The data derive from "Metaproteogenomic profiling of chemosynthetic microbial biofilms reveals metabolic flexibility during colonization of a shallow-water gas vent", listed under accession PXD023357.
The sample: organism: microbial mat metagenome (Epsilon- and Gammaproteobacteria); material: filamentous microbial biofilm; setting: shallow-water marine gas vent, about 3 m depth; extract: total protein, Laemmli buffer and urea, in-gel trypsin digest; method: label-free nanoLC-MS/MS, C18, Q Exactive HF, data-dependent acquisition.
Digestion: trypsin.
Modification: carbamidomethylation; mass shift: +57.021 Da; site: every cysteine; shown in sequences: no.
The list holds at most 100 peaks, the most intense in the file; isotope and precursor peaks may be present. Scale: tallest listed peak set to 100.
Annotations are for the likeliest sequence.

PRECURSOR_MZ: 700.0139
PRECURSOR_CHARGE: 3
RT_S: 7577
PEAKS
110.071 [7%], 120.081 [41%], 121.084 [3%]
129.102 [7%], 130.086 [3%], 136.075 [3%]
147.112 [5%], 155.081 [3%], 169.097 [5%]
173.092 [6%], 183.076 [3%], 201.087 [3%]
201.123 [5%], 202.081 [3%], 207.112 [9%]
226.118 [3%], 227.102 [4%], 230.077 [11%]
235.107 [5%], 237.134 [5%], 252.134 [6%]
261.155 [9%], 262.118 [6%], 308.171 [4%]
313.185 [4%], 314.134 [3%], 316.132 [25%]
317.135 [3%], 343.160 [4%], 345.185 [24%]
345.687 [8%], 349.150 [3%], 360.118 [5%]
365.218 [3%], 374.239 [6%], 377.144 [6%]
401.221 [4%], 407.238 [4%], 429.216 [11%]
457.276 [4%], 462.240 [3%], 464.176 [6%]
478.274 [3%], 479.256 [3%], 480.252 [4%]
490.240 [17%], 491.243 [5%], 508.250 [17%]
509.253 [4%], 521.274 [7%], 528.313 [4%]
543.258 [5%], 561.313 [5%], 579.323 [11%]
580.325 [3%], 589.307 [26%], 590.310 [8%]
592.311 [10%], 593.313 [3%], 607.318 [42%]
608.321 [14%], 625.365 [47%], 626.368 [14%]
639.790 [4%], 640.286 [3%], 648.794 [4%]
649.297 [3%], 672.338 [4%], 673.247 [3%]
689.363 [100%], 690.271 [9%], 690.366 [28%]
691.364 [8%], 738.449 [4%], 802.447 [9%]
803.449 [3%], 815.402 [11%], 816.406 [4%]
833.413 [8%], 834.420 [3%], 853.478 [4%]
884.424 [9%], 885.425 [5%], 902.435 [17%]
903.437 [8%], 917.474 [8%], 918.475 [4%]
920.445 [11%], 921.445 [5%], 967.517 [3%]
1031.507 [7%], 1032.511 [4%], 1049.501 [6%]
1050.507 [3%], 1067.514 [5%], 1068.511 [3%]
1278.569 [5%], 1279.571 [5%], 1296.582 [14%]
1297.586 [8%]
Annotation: -
First choice: no peptide assigned